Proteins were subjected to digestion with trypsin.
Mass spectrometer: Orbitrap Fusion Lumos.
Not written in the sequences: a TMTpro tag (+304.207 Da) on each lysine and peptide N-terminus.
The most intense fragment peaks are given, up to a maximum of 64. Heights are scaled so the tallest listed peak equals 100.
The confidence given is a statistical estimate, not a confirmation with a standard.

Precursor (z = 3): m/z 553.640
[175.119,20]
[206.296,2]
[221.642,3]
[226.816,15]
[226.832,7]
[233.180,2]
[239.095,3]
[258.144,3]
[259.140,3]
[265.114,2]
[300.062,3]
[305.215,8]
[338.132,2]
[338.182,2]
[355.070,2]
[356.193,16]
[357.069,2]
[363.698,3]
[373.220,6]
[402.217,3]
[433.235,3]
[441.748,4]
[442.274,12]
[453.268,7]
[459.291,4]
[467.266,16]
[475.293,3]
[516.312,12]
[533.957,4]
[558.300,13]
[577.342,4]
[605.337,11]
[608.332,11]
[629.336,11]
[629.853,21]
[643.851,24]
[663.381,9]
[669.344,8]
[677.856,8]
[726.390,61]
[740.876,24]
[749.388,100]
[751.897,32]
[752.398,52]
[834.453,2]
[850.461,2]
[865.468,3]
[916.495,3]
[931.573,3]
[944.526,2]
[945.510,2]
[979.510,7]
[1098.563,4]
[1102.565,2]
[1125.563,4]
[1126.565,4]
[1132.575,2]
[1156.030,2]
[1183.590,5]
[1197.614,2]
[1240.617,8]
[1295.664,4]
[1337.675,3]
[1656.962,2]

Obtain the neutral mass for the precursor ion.
Multiplying (m/z − 1.00728) by 3 gives a neutral mass of 1657.898 Da.

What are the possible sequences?
PGGFNRPAGGAPTR
ID confidence: 0.99

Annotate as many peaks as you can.
726.390: y8+
643.851: b11++
175.119: y1+
356.193: y3-NH3+
467.266: b6++
558.300: y6+
516.312: b3+
629.336: y7+
608.332: b10++
663.381: b4+
1240.617: y13-NH3+
305.215: whole tag
979.510: y10-NH3+
373.220: y3+
1183.590: y12-NH3+
441.748: y9++
459.291: b2+
433.235: y9-NH3++
865.468: y9-NH3+
363.698: y8++
916.495: b6-NH3+
259.140: y2-NH3+

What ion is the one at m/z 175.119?
The peak at m/z 175.119 is the ion y1+, which here means the last residue (R), charge 1+.

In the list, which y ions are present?
y1, y3, y6, y7, y8 and y9.